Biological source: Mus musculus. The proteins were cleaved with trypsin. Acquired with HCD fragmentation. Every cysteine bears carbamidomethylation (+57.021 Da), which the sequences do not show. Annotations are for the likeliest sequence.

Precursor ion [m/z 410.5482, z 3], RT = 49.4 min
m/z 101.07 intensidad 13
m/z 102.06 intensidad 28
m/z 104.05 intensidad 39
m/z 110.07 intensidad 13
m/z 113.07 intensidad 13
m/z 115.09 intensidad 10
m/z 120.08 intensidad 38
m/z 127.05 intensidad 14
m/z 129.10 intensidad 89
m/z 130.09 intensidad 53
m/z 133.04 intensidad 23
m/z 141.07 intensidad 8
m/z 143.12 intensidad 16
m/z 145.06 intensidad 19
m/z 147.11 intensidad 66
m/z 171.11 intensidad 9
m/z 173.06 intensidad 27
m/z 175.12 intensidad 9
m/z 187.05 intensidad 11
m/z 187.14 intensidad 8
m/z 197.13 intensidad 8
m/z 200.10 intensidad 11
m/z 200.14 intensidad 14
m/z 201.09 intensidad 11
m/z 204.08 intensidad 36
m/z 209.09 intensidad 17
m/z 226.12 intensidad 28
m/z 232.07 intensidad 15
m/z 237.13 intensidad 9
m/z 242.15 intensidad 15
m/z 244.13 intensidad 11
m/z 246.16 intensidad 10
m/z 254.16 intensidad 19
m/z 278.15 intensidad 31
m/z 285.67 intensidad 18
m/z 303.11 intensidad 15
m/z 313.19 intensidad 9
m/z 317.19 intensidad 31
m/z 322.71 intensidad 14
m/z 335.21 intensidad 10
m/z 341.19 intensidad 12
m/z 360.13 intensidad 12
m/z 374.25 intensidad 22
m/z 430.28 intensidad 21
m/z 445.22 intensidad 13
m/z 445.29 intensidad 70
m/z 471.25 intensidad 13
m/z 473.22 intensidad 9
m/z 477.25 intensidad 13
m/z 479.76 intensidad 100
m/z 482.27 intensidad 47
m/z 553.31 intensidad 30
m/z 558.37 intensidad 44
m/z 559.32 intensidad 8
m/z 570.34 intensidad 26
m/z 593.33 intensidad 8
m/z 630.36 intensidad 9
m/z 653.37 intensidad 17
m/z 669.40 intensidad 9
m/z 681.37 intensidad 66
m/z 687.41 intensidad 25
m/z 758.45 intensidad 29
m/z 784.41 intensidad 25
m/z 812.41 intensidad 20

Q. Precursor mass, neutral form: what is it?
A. Using (m/z − 1.00728) × 3, the mass is 1228.623 Da.

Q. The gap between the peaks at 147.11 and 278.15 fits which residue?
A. The spacing comes out at 131.04. That corresponds to methionine (M), residue mass 131.04.

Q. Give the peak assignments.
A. 101.07 [imm. Q]; 104.05 [imm. M]; 129.10 [y1-H2O+]; 130.09 [y1-NH3+]; 145.06 [a2+]; 147.11 [y1+]; 173.06 [b2+]; 244.13 [a3+]; 278.15 [y2+]; 471.25 [y8-NH3++]; 477.25 [y4+]; 479.76 [y8++]; 482.27 [int(PRID)]; 553.31 [int(PRIDA)]; 681.37 [int(PRIDAQ)]

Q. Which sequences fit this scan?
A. DGVPRIDAQMK
Conf.: almost certain, 99%
Alternatives: none
Another precursor seems to contribute: CAAGLAELAARK [z=3] - 232.07 [b2+]; 303.11 [b3+]; 360.13 [b4+]; 374.25 [y3+]; 445.29 [y4+]; 473.22 [b5+]; 558.37 [y5+]; 687.41 [y6+]; 758.45 [y7+]